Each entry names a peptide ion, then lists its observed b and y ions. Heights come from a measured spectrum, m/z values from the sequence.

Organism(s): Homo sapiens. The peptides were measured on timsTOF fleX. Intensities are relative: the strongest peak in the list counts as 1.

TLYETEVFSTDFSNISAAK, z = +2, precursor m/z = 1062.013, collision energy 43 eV
489.3031 / 0.69 <y5>
507.2449 / 0.60 <b4>
603.3461 / 0.52 <y6>
608.2926 / 0.90 <b5>
690.3781 / 0.40 <y7>
737.3352 / 0.52 <b6>
836.4036 / 0.80 <b7>
837.4465 / 0.32 <y8>
952.4734 / 0.55 <y9>
983.4720 / 0.56 <b8>
1053.5211 / 1.00 <y10>
1140.5531 / 0.32 <y11>
1286.5787 / 0.48 <b11>
1287.6216 / 0.26 <y12>
1386.6899 / 0.29 <y13>
1515.7325 / 0.77 <y14>

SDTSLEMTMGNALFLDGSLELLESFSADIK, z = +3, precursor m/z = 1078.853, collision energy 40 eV
375.2238 / 0.59 <y3>
384.2003 / 0.51 <y7^2+>
391.1460 / 0.63 <b4>
446.2609 / 0.62 <y4>
504.2300 / 0.20 <b5>
533.2930 / 0.66 <y5>
626.3270 / 0.37 <y11^2+>
633.2726 / 0.88 <b6>
680.3614 / 0.66 <y6>
726.3850 / 0.66 <y13^2+>
754.8958 / 0.49 <y14^2+>
764.3131 / 1.00 <b7>
767.3934 / 0.85 <y7>
812.4092 / 0.54 <y15^2+>
865.3608 / 0.30 <b8>
868.9513 / 0.27 <y16^2+>
896.4360 / 0.41 <y8>
942.4855 / 0.79 <y17^2+>
996.4012 / 0.68 <b9>
1009.5201 / 0.42 <y9>
1120.0782 / 0.54 <y21^2+>
1122.6041 / 0.55 <y10>
1167.4657 / 0.17 <b11>
1185.5985 / 0.37 <y22^2+>
1236.1223 / 0.28 <y23^2+>
1238.5028 / 0.34 <b12>
1251.6467 / 0.21 <y11>
1301.6426 / 0.40 <y24^2+>
1351.5868 / 0.38 <b13>
1364.7307 / 0.39 <y12>
1366.1639 / 0.37 <y25^2+>
1451.7628 / 0.08 <y13>
1498.6553 / 0.34 <b14>
1508.7843 / 0.18 <y14>

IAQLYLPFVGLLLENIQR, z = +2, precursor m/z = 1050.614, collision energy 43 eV
303.1775 / 0.22 <y2>
313.1870 / 0.28 <b3>
426.2711 / 0.32 <b4>
530.3045 / 0.33 <y4>
589.3344 / 0.39 <b5>
659.3471 / 0.05 <y5>
702.4185 / 1.00 <b6>
772.4312 / 0.33 <y6>
799.4713 / 0.17 <b7>
885.5153 / 0.20 <y7>
946.5397 / 0.22 <b8>
998.5993 / 0.13 <y8>
1045.6080 / 0.26 <b9>
1055.6207 / 0.24 <y9>
1102.6295 / 0.18 <b10>
1154.6892 / 0.17 <y10>
1215.7136 / 0.20 <b11>
1301.7576 / 0.18 <y11>
1328.7977 / 0.05 <b12>
1398.8103 / 0.35 <y12>

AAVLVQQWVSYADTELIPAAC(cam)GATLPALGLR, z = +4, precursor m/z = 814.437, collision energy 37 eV
242.1499 / 0.24 <b3>
313.7029 / 0.21 <y6^2+>
345.2245 / 0.14 <y3>
355.2340 / 0.26 <b4>
370.2449 / 0.21 <y7^2+>
454.3024 / 0.22 <b5>
458.3085 / 0.21 <y4>
529.3456 / 0.24 <y5>
564.8134 / 0.32 <y11^2+>
582.3610 / 0.28 <b6>
600.3319 / 0.28 <y12^2+>
626.3984 / 1.00 <y6>
684.3768 / 0.63 <y14^2+>
710.4196 / 0.28 <b7>
739.4825 / 0.14 <y7>
740.9189 / 0.63 <y15^2+>
797.4609 / 0.04 <y16^2+>
840.5302 / 0.37 <y8>
896.4988 / 0.20 <b8>
911.5673 / 0.18 <y9>
912.5060 / 0.16 <y18^2+>
968.5887 / 0.38 <y10>
995.5673 / 0.33 <b9>
1082.5994 / 0.04 <b10>
1128.6194 / 0.24 <y11>
1130.5857 / 0.15 <y22^2+>
1199.6565 / 0.08 <y12>
1245.6626 / 0.08 <b11>
1316.6997 / 0.19 <b12>
1367.7463 / 0.04 <y14>
1431.7267 / 0.08 <b13>
1661.8170 / 0.11 <b15>

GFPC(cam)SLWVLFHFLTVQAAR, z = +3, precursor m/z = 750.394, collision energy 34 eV
453.2638 / 0.44 <y8^2+>
544.3202 / 0.89 <y5>
549.2126 / 0.32 <b5>
645.3679 / 0.58 <y6>
662.2966 / 0.93 <b6>
701.4037 / 0.93 <y12^2+>
758.4519 / 0.54 <y7>
794.4434 / 0.77 <y13^2+>
894.5014 / 0.65 <y15^2+>
905.5203 / 0.98 <y8>
947.4444 / 0.31 <b8>
974.5167 / 0.88 <y16^2+>
1023.0431 / 0.62 <y17^2+>
1042.5792 / 0.55 <y9>
1096.5773 / 1.00 <y18^2+>

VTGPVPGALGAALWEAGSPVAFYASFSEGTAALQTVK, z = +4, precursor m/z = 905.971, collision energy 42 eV
355.1976 / 1.00 <b4>
454.2660 / 0.72 <b5>
475.2875 / 0.41 <y4>
588.3715 / 0.33 <y5>
659.4086 / 0.62 <y6>
669.8486 / 0.09 <y13^2+>
679.3774 / 0.54 <b8>
730.4457 / 0.82 <y7>
792.4614 / 0.67 <b9>
831.4935 / 0.51 <y8>
849.4829 / 0.51 <b10>
888.5149 / 0.61 <y9>
895.9516 / 0.27 <y17^2+>
920.5200 / 0.39 <b11>
991.5571 / 0.52 <b12>
994.0122 / 0.50 <y19^2+>
1017.5575 / 0.54 <y10>
1104.5895 / 0.51 <y11>
1104.6411 / 0.41 <b13>
1290.7205 / 0.47 <b14>
1338.6899 / 0.28 <y13>

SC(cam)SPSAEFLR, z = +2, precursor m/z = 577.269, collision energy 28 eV
248.0699 / 0.39 <b2>
335.1020 / 0.27 <b3>
435.2714 / 0.23 <y3>
564.3140 / 0.32 <y4>
635.3511 / 0.31 <y5>
719.2665 / 0.36 <b7>
722.3832 / 0.18 <y6>
819.4359 / 1.00 <y7>
866.3349 / 0.05 <b8>
906.4680 / 0.87 <y8>

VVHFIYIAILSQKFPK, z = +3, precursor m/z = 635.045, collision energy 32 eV
336.2030 / 0.30 <b3>
367.7134 / 0.52 <y6^2+>
391.2340 / 0.32 <y3>
424.2554 / 0.41 <y7^2+>
472.2737 / 0.51 <b8^2+>
483.2714 / 0.09 <b4>
516.3160 / 0.44 <y9^2+>
572.8581 / 0.70 <y10^2+>
596.3555 / 0.41 <b5>
647.3875 / 0.13 <y5>
654.3897 / 0.37 <y11^2+>
734.4196 / 0.60 <y6>
759.4188 / 0.28 <b6>
784.4659 / 0.41 <y13^2+>
830.4847 / 0.50 <b14^2+>
847.5036 / 1.00 <y7>
852.9954 / 0.82 <y14^2+>
872.5029 / 0.33 <b7>
943.5400 / 0.63 <b8>
960.5877 / 0.16 <y8>
1031.6248 / 0.44 <y9>
1056.6240 / 0.32 <b9>
1144.7089 / 0.32 <y10>

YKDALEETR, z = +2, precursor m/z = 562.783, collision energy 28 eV
276.1666 / 0.92 <y2>
405.2092 / 1.00 <y3>
534.2518 / 0.66 <y4>
647.3359 / 0.57 <y5>
718.3730 / 0.97 <y6>
720.3563 / 0.93 <b6>
833.4000 / 0.64 <y7>
849.3989 / 0.74 <b7>
961.4949 / 0.35 <y8>